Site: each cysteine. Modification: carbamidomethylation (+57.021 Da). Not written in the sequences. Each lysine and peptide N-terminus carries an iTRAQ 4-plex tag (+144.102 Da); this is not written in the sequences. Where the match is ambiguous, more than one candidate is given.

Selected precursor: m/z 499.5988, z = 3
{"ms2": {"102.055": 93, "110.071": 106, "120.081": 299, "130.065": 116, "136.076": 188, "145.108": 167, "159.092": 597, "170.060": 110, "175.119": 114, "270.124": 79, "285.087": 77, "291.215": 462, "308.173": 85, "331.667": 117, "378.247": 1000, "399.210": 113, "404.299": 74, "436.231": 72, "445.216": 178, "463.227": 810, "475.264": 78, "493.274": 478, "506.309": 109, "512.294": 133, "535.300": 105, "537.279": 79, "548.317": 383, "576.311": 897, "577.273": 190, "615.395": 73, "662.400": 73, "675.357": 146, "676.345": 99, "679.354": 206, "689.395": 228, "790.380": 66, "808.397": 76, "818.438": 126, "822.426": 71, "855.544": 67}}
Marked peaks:
y1: 291.215
y2: 378.247
y3: 493.274
y4: 679.354
y5: 808.397
b4: 463.227
b5: 576.311
b6: 689.395
b7: 818.438
y3-H2O: 475.264
y4-NH3++: 331.667
y5-H2O: 790.380
b4-H2O: 445.216
a5: 548.317
immonium E: 102.055
immonium W: 159.092
whole tag: 145.108
Assignment: SSSGLLEWDSK
Confidence: 99%
Lower-ranked matches: nothing close
PTMs: only the fixed ones
Calculated monoisotopic mass: 1495.7762 Da
Precursor error: -1.1 ppm
Intensity explained: 70%
Cleavages seen: 7 of 10
Protein: Heterogeneous nuclear ribonucleoprotein L (Hnrnpl, Q8R081)
Location: 539-549
Residues whose order the peaks leave open: S1-G4

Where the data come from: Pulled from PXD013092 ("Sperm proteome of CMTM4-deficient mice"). Organism(s): Mus musculus. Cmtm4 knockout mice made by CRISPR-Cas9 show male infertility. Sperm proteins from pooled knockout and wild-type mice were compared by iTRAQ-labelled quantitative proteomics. enzyme=trypsin. Instrument | Q Exactive.